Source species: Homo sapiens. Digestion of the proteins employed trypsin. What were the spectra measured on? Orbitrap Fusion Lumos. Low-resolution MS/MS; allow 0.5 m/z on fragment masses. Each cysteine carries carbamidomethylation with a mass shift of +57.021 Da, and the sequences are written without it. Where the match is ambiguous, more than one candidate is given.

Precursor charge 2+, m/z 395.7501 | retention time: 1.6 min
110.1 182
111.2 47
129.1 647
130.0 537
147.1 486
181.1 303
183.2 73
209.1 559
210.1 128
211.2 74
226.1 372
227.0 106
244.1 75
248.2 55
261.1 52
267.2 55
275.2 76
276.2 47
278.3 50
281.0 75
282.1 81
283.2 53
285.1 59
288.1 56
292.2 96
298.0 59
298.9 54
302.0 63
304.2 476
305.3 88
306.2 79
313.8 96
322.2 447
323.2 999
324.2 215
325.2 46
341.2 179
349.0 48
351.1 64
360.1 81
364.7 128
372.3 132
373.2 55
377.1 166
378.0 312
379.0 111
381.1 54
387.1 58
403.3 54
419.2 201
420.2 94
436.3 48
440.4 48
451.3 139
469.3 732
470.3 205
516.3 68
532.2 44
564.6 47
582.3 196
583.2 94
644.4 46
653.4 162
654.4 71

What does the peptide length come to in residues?
The peptide is 7 residues long.

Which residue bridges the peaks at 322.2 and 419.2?
Gap 97.0: proline (P), residue mass 97.1.

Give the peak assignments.
m/z 147.1: y1
m/z 275.2: y2
m/z 372.3: y3
m/z 469.3: y4
m/z 582.3: y5
m/z 653.4: y6
m/z 209.1: b2
m/z 322.2: b3
m/z 419.2: b4
m/z 516.3: b5
m/z 644.4: b6
m/z 129.1: y1-H2O
m/z 451.3: y4-H2O
m/z 304.2: b3-H2O
m/z 181.1: a2
m/z 470.3: y4 iso1
m/z 583.2: y5 iso1
m/z 654.4: y6 iso1

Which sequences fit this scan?
HALPPKK [very strong, 99%]

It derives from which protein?
Seizure 6-like protein (SEZ6L, Q9BYH1), residues 111 to 117.

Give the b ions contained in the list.
b2, b3, b4, b5 and b6.

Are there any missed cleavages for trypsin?
No cut occurred after K6, so the count is 1.

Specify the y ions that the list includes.
y1, y2, y3, y4, y5 and y6.